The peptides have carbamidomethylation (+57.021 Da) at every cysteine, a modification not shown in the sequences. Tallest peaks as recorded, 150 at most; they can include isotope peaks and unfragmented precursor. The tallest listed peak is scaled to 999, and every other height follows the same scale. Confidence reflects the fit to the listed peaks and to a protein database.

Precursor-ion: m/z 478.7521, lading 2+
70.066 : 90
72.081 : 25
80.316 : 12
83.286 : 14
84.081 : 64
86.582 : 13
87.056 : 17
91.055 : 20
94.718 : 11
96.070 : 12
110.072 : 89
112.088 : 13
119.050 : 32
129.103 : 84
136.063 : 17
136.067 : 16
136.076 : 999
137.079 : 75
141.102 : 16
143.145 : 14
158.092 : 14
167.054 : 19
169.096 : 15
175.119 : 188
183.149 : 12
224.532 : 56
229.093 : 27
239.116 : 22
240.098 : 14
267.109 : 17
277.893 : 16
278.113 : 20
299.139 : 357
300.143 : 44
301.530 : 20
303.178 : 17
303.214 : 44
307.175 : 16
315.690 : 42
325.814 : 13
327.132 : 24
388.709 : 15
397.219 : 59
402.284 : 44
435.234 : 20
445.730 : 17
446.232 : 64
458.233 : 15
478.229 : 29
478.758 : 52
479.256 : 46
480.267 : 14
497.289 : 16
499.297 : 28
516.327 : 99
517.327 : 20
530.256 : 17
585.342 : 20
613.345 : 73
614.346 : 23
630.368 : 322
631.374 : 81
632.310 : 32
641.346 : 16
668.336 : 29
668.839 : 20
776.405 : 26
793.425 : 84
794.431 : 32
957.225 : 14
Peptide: YYNNVKR
P(correct): 99%
Next best: nothing close
Modified residues: none | Formula: C43H65N13O12 | Bond coverage: 6 of 6 | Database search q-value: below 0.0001 | From protein: NAD(P)/FAD-dependent oxidoreductase (OGH68_14210, A0ABY6I8F8) | Position in protein: 193-199 | Species: Streptomyces peucetius | Neutral mass: 955.490 Da
Ion assignments:
ion	m/z
y1	175.12
y2	303.21
y3	402.28
y4	516.33
y5	630.37
y5(2+)	315.69
y6	793.43
y6(2+)	397.22
b2	327.13
y1-NH3	158.09
y4-NH3	499.30
y5-NH3	613.35
y5-NH3(2+)	307.18
y6-NH3	776.41
y6-NH3(2+)	388.71
a2	299.14
int NN	229.09
int YN	278.11
imm V	72.08
imm K-NH3	84.08
imm N	87.06
imm R-NH3	112.09
imm Y	136.08
imm Y 13C	137.08
a2 13C	300.14
y4 13C	517.33
y5-NH3 13C	614.35
y5 13C	631.37
y6 13C	794.43

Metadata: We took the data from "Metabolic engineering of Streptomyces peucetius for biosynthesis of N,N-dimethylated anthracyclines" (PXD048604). The analysed material came from Streptomyces peucetius subsp. caesius. Digestion protease: trypsin. Fragmentation: HCD; instrument: Q Exactive HF.